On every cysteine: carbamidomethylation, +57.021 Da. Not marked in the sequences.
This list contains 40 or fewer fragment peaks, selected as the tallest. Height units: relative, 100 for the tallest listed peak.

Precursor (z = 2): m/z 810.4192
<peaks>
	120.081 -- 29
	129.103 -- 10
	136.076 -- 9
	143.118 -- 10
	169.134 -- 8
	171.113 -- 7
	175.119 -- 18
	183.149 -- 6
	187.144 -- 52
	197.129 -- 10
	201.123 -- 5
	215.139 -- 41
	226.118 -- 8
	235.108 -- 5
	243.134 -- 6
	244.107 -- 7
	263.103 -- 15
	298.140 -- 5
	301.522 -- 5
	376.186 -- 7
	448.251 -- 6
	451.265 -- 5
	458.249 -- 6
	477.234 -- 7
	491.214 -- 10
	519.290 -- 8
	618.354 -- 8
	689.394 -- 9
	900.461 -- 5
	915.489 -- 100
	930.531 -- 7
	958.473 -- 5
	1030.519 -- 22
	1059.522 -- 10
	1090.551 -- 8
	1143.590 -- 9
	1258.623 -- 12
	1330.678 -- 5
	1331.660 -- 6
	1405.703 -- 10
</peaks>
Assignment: TLFDLDPEAVASVSR
Probability correct: 0.99
Modifications: none | Elemental formula: C71H114N18O25 | Precursor error: +2.2 ppm | Intensity explained: 78% | Bonds covered: 10 of 14 | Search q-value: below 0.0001 | Precursor neutral mass: 1618.824 Da
Ion assignments:
<peaks>
	120.081 -- 29 <immonium F>
	129.103 -- 10 <?>
	136.076 -- 9 <?>
	143.118 -- 10 <internal AV-CO>
	169.134 -- 8 <?>
	171.113 -- 7 <internal AV>
	175.119 -- 18 <y1>
	183.149 -- 6 <?>
	187.144 -- 52 <a2>
	197.129 -- 10 <b2-H2O>
	201.123 -- 5 <?>
	215.139 -- 41 <b2>
	226.118 -- 8 <?>
	235.108 -- 5 <internal FD-CO>
	243.134 -- 6 <?>
	244.107 -- 7 <?>
	263.103 -- 15 <internal FD>
	298.140 -- 5 <internal PEA>
	301.522 -- 5 <?>
	376.186 -- 7 <internal LFD>
	448.251 -- 6 <y4>
	451.265 -- 5 <?>
	458.249 -- 6 <y9++>
	477.234 -- 7 <b4>
	491.214 -- 10 <internal FDLD>
	519.290 -- 8 <y5>
	618.354 -- 8 <y6>
	689.394 -- 9 <y7>
	900.461 -- 5 <?>
	915.489 -- 100 <y9>
	930.531 -- 7 <?>
	958.473 -- 5 <?>
	1030.519 -- 22 <y10>
	1059.522 -- 10 <?>
	1090.551 -- 8 <?>
	1143.590 -- 9 <y11>
	1258.623 -- 12 <y12>
	1330.678 -- 5 <?>
	1331.660 -- 6 <?>
	1405.703 -- 10 <y13>
</peaks>

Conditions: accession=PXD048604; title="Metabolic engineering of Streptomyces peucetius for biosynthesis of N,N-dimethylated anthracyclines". The sample was sourced from Streptomyces peucetius subsp. caesius. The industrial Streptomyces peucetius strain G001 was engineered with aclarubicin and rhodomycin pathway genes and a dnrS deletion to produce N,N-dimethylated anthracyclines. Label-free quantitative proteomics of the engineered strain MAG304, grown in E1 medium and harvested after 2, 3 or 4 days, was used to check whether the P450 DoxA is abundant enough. Proteins were proteolysed with trypsin. Mass spectrometer Q Exactive HF, fragmentation HCD.